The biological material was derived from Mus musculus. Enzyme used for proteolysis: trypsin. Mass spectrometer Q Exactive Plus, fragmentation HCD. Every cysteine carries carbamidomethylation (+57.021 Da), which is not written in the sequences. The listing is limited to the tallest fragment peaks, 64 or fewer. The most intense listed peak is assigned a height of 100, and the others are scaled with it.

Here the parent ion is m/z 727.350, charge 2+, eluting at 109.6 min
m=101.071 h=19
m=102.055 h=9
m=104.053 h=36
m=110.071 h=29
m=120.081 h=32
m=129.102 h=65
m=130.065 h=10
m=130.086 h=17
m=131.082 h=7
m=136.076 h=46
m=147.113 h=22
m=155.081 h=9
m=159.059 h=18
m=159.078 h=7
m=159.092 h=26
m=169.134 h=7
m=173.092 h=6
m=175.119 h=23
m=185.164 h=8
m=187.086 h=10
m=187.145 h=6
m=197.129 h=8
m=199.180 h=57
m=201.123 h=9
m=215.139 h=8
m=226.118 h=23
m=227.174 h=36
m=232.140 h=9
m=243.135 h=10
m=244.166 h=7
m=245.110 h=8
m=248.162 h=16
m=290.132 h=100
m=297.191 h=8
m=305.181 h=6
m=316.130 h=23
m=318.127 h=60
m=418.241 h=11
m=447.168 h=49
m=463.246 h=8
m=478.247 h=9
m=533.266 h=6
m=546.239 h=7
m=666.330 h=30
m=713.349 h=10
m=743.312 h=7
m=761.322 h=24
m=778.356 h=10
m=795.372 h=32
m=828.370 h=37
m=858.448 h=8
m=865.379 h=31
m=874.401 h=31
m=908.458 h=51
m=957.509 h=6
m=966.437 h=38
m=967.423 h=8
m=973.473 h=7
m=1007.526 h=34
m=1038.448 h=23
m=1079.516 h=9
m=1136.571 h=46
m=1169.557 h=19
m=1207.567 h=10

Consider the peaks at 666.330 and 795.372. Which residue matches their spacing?
The two peaks differ by 129.042; this matches glutamate (E), residue mass 129.043.

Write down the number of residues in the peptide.
12 amino acid residues.

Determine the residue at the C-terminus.
Lysine, written K.

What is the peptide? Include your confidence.
1) MWEVLESTTQ(+0.98)TK (strong, 95%)

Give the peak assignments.
102.06 is immonium E, 104.05 is immonium M, 129.10 is y1-H2O, 130.09 is y1-NH3, 147.11 is y1, 159.09 is immonium W, 215.14 is internal-LE-CO, 243.14 is internal-LE, 248.16 is y2, 290.13 is a2, 316.13 is internal-WE, 318.13 is b2, 447.17 is b3, 478.25 is y4, 546.24 is b4, 666.33 is y6, 795.37 is y7, 908.46 is y8, 1007.53 is y9, 1136.57 is y10

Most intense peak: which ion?
Peak at m/z 290.132, assigned a2: the first 2 residues (MW), charge 1+, minus CO.